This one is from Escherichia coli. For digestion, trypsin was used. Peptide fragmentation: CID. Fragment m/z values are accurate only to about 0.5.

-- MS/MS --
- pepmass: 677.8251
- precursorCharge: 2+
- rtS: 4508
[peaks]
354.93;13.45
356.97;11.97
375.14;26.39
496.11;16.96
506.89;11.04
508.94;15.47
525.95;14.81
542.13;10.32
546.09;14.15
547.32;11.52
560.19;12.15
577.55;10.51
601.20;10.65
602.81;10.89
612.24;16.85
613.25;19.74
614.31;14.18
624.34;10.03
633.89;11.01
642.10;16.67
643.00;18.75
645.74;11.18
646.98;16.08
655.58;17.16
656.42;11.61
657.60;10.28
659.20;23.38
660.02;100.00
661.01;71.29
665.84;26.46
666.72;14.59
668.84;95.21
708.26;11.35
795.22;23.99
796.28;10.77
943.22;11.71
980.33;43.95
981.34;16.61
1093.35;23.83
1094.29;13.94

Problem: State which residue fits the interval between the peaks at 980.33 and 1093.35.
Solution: Gap: 113.02 | Match: leucine or isoleucine (L/I) | Residue mass: 113.08

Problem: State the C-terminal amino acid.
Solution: It is lysine (K).

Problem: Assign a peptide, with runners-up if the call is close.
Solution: NFLGQSPDWYK [0.99]

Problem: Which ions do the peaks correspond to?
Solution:
- b3-H2O, 356.97
- b3, 375.14
- y3, 496.11
- b5-H2O, 542.13
- b5, 560.19
- prec-H2O^2, 668.84
- y5, 708.26
- y6, 795.22
- y6 13C, 796.28
- y8, 980.33
- y8 13C, 981.34
- y9, 1093.35
- y9 13C, 1094.29

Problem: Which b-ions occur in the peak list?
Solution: b3 and b5.

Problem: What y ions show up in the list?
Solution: y3, y5, y6, y8 and y9.

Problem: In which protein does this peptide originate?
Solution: Na(+)/H(+) antiporter NhaB (nhaB, P0AFA8), residues 12 to 22.

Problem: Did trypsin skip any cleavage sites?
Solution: It has none.